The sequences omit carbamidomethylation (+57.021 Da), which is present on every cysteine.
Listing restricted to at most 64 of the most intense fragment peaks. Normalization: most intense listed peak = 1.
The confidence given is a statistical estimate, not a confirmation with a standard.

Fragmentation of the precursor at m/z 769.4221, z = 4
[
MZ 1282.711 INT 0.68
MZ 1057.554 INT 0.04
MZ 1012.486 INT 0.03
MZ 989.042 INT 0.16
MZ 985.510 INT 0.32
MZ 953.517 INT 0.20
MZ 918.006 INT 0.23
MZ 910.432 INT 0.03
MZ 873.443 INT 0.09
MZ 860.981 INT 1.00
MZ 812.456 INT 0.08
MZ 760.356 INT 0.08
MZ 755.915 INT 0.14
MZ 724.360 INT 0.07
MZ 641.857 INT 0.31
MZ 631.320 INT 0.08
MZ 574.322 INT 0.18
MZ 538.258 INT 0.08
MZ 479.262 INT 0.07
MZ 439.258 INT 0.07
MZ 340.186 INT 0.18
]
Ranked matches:
1. VKNQVMDGLLAANPIEVPKALLENEVNR (probable, 90%)
Mods: none
Molecular formula: C134H228N38O42S
Theoretical neutral mass: 3073.6594 Da
Bonds covered: 12 of 27
Protein match: Trigger factor (tig, Q88KJ1)
Residues: 286-313
Species: Pseudomonas putida
Neutral mass: 3073.659 Da
Stretches of unproven order: V1-L9, E16-V17, P18-K19, A20-L21, N24-R28
What each peak is: PIE internal (340.19) | PIEV internal (439.26) | y15+++ (574.32) | y5+ (631.32) | y11++ (641.86) | y13++ (755.92) | y6+ (760.36) | y14++ (812.46) | y15++ (860.98) | y7+ (873.44) | y16++ (918.01) | y17++ (953.52) | b9+ (985.51) | y18++ (989.04) | y9+ (1057.55) | y11+ (1282.71)

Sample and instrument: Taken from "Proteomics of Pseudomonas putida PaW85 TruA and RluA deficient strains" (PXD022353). The sample is from Pseudomonas putida KT2440. Sample conditions: strain: PaW85 (KT2440 isogenic); material: whole cells; genotype: rluA deletion; medium: M9 glucose + casamino acids; time: mid-log phase. Enzymatic digestion was performed using trypsin. Measurements were performed with LTQ Orbitrap XL as the instrument.